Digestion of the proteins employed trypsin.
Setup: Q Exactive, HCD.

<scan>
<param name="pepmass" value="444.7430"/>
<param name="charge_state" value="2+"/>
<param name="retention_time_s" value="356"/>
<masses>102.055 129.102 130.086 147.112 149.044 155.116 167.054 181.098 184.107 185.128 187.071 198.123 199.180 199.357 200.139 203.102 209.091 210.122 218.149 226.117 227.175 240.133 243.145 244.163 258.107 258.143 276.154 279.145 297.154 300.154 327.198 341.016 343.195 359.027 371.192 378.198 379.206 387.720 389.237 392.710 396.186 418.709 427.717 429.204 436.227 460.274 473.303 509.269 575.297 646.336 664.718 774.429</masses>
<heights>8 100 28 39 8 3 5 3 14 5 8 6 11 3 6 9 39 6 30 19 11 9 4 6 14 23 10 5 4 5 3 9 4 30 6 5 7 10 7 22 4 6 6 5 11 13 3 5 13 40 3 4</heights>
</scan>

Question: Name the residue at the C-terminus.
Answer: K (lysine).

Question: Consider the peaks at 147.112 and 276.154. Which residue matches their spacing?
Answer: Delta = 129.042; match: glutamate (E) (residue mass 129.043).

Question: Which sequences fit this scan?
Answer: NKADALEK
P(correct): 99%

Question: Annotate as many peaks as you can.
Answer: 102.06 (immonium E), 129.10 (y1-H2O), 130.09 (y1-NH3), 147.11 (y1), 226.12 (b2-NH3), 243.15 (b2), 258.11 (internal ADA), 258.14 (y2-H2O), 276.15 (y2), 279.15 (y5-H2O^2+), 297.15 (b3-NH3), 300.15 (internal DAL), 371.19 (internal ADAL), 379.21 (y7-NH3^2+), 387.72 (y7^2+), 389.24 (y3), 429.20 (b4), 436.23 (parent-NH3^2+), 460.27 (y4), 575.30 (y5), 646.34 (y6), 774.43 (y7)

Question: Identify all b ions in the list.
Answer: b2 and b4.